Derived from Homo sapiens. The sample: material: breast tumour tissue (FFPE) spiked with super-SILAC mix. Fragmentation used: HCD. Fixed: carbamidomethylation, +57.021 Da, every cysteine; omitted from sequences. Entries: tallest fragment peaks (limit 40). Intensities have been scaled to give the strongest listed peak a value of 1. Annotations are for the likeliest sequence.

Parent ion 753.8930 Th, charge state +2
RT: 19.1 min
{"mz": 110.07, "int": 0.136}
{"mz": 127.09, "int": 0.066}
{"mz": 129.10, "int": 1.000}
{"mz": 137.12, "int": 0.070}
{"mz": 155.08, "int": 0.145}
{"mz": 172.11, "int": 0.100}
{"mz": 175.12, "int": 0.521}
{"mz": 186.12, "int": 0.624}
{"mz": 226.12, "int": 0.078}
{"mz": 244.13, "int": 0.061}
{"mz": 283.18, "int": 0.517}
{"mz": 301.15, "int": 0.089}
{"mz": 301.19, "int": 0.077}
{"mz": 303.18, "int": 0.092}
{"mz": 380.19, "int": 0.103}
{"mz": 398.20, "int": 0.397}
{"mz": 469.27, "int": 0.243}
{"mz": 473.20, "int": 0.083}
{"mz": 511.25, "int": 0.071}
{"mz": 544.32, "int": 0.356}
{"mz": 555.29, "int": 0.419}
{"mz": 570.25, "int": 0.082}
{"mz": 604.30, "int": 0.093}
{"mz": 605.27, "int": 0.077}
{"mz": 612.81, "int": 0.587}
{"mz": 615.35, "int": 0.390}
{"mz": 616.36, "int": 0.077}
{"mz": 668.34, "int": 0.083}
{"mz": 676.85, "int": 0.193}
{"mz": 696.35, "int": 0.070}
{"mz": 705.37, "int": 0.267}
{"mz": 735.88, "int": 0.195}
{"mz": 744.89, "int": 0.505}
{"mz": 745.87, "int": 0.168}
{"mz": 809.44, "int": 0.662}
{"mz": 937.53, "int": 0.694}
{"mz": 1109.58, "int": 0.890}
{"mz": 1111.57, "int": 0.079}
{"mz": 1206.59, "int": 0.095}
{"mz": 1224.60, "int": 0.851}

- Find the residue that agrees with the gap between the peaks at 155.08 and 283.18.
  Observed difference: 128.10. Matching residue: lysine (K). Residue mass: 128.09.

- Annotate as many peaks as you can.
  y1 +R = 175.12, y3 +GA = 303.18, y6 +GLA = 544.32, y7 +A = 615.35, y9 +GH = 809.44, y10 +K = 937.53, y10^2 = 469.27, y12 +GD = 1109.58, y12^2 = 555.29, y13 +N(deam) = 1224.60, y13^2 = 612.81, y14^2 +K = 676.85, y15^2 +G = 705.37, b2 +PG = 155.08, b3 +K = 283.18, b4 +N(deam) = 398.20, b6 +GD = 570.25, y13-H2O = 1206.59, y13-NH3^2 = 604.30, y14-NH3^2 = 668.34, y15-H2O^2 = 696.35, b4-H2O = 380.19, a2 = 127.09, precursor-H2O^2 = 744.89, GK internal = 186.12, KN(deam) internal = 244.13, GKN(deam) internal = 301.15, imm. H = 110.07

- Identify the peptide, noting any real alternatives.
  PGKN(deam)GDKGHAGLAGAR
Reliability: very strong

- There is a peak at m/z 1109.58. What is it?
  You are looking at y12 at m/z 1109.58, which corresponds to the last 12 residues (GDKGHAGLAGAR), charge 1+.

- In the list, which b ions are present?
  b2, b3, b4 and b6.

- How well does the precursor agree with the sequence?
  Compared with the calculated m/z (753.8922), the error amounts to +1.0 ppm.

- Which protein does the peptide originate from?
  Collagen alpha-2(I) chain (COL1A2, P08123), residues 504 to 519.